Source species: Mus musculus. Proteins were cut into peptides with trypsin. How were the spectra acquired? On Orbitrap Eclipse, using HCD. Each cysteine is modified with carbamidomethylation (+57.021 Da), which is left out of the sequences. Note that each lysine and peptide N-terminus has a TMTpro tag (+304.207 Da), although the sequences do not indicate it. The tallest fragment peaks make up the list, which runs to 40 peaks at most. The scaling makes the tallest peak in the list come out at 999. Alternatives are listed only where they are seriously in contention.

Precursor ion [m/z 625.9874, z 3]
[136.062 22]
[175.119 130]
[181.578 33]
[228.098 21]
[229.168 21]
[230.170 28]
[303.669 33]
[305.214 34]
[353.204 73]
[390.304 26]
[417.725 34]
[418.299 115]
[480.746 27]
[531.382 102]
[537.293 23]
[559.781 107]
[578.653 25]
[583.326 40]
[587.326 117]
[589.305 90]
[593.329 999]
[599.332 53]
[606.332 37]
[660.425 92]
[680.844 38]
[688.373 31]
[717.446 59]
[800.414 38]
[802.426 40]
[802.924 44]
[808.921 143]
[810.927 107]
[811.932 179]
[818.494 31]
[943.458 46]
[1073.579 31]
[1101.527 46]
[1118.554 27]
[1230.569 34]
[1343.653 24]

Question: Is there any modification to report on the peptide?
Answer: Yes. On the peptide: phosphorylation on S7.

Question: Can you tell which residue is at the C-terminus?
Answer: Residue: arginine (R).

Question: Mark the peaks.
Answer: y1 (175.12) | y5++ (303.67) | tag ion (305.21) | y6++ (353.20) | a1 (390.30) | y7++ (417.73) | b1 (418.30) | y9-H3PO4++ (480.75) | b2 (531.38) | y11-H3PO4++ (559.78) | y5-NH3 (589.31) | prec-H3PO4+++ (593.33) | y5 (606.33) | b3 (660.43) | y13-H3PO4++ (680.84) | y6-NH3 (688.37) | b4 (717.45) | b13-H3PO4++ (802.43) | b13-H3PO4++ isotope (802.92) | b5 (818.49) | b8-H3PO4 (1073.58) | y11-H3PO4 (1118.55)

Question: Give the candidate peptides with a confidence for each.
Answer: LLEGTGS(ph)EVSSTRR, 99%